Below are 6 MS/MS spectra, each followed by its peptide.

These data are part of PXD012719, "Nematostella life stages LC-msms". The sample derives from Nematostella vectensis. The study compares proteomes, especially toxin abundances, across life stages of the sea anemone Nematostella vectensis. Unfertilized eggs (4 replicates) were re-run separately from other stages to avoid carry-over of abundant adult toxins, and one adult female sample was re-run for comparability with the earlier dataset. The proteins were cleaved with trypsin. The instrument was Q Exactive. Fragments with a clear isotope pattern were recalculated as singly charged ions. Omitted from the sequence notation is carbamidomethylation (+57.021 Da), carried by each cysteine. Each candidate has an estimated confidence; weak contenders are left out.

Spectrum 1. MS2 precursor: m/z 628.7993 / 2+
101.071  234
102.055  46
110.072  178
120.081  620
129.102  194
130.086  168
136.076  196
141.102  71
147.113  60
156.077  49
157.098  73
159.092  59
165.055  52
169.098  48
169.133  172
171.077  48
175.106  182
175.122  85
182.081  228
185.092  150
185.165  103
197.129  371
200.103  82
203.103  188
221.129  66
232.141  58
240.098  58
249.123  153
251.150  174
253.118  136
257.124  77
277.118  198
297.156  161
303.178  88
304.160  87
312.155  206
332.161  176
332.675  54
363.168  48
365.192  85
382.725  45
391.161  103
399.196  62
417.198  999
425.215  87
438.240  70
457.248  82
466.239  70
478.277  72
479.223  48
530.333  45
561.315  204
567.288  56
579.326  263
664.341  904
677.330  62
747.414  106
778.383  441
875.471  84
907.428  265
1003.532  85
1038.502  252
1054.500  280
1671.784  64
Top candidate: TTFENPTYAGR
Reliability: confident
Calculated mass: 1255.5833 Da
Protein's organism: Nematostella vectensis
Annotated peaks: immonium E (102.06), immonium F (120.08), immonium Y (136.08), a2 (175.11), y1 (175.12), b2-H2O (185.09), b2 (203.10), y2 (232.14), y3 (303.18), b3-H2O (332.16), y6²⁺ (332.68), internal FEN (391.16), y4 (466.24), y5 (567.29), y6 (664.34), y7 (778.38), y8 (907.43), y9 (1054.50)

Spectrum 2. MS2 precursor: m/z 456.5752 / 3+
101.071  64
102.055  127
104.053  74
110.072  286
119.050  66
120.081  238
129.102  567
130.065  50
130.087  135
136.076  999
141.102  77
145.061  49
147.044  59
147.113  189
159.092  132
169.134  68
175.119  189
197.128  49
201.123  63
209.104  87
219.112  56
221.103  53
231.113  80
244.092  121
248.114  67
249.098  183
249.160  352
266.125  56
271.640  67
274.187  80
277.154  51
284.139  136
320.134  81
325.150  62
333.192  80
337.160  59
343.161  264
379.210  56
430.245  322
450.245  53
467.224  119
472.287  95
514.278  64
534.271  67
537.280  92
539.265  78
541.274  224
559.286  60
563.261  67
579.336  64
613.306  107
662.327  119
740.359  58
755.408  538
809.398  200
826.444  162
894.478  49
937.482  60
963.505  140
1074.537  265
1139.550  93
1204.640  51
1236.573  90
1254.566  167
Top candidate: YIQHAPVEPWK
Reliability: confident
Calculated mass: 1366.7034 Da
Protein's organism: Nematostella vectensis
Annotated peaks: immonium Q (101.07), immonium E (102.06), immonium H (110.07), y1-H2O (129.10), y1-NH3 (130.09), immonium Y (136.08), y1 (147.11), immonium W (159.09), internal PV-CO (169.13), internal PV (197.13), internal HA (209.10), a2 (249.16), internal QH (266.13), b4²⁺ (271.64), b2 (277.15), internal PW (284.14), y2 (333.19), internal QHA (337.16), internal IQH (379.21), y3 (430.25), internal IQHA (450.25), y9-H2O²⁺ (537.28), y4-H2O (541.27), y4 (559.29), b5 (613.31), y6 (755.41), y7 (826.44), y8 (963.51), y9-NH3 (1074.54), y10 (1204.64)

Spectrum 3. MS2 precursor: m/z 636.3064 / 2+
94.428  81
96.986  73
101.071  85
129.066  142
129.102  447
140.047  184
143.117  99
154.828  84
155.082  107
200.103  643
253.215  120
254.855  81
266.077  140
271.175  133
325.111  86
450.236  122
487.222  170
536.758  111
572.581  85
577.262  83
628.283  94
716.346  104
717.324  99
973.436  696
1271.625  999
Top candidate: AGAVGAEEHTMAK
Reliability: fairly confident
Calculated mass: 1270.5976 Da
Protein's organism: Nematostella vectensis
Annotated peaks: a2 (101.07), b2 (129.07), y1-H2O (129.10), b3 (200.10), y4 (450.24), y9²⁺ (487.22), y10²⁺ (536.76), y6 (716.35), y9 (973.44)

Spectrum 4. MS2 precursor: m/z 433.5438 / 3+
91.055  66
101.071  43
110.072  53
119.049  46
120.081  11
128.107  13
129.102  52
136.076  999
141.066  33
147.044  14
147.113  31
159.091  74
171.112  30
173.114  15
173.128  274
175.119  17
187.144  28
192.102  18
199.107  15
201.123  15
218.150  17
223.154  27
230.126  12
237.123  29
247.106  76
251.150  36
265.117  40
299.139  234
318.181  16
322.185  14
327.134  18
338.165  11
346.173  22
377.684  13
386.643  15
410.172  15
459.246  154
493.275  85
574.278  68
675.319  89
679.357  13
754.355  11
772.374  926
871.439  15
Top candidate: YYTVPTDHFR
Reliability: confident
Calculated mass: 1297.6091 Da
Protein's organism: Nematostella vectensis
Annotated peaks: immonium H (110.07), immonium F (120.08), immonium Y (136.08), internal PT-CO (171.11), internal TV-CO (173.13), y1 (175.12), internal PT (199.11), internal TV (201.12), y3²⁺ (230.13), internal YT-CO (237.12), internal YT-H2O (247.11), internal YT (265.12), a2 (299.14), y2 (322.19), b2 (327.13), y5²⁺ (338.17), y6-H2O²⁺ (377.68), b3-H2O (410.17), y3 (459.25), y4 (574.28), y5 (675.32), y6-H2O (754.36), y6 (772.37), y7 (871.44)

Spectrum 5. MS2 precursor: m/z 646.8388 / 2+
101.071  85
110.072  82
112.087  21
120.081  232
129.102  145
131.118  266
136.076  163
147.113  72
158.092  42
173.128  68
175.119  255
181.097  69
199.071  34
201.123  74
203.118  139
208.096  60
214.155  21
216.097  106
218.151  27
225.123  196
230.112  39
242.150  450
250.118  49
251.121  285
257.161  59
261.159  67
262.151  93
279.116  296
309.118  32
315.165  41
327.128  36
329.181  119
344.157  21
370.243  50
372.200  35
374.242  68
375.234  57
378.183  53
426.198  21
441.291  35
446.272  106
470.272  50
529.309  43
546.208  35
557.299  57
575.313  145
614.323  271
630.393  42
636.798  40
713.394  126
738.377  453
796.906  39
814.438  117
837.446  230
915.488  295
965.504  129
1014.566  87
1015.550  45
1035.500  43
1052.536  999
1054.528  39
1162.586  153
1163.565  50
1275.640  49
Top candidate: FMVTTVGSPTPR
Reliability: confident
Calculated mass: 1291.6595 Da
Protein's organism: Nematostella vectensis
Annotated peaks: immonium R-NH3 (112.09), immonium F (120.08), y1-NH3 (158.09), y1 (175.12), a2 (251.12), b2 (279.12), b3 (378.18), y4 (470.27), y5 (557.30), y6 (614.32), y7 (713.39), y8 (814.44), y9 (915.49), y10 (1014.57)

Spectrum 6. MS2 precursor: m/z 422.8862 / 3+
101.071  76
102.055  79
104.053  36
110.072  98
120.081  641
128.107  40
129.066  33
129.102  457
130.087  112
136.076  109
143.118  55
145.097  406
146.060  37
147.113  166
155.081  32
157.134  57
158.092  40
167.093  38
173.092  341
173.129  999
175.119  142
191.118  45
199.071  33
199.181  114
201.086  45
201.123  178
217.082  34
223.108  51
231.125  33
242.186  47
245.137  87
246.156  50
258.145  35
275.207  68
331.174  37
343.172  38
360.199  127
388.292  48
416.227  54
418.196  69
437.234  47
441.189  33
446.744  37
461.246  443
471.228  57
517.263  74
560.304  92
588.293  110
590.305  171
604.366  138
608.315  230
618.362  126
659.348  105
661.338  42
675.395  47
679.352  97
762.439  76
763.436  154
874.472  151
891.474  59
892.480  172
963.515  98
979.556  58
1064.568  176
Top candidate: SSKDVAAFTNAR
Reliability: confident
Calculated mass: 1265.6364 Da
Protein's organism: Nematostella vectensis
Annotated peaks: immonium F (120.08), y1-NH3 (158.09), y1 (175.12), b4-NH3²⁺ (201.09), y4²⁺ (231.13), y2 (246.16), y6-H2O²⁺ (331.17), y3-NH3 (343.17), y3 (360.20), y8-H2O²⁺ (416.23), b4 (418.20), y4 (461.25), b5 (517.26), a6 (560.30), b6 (588.29), y11²⁺ (590.31), y5 (608.32), y6-H2O (661.34), y6 (679.35)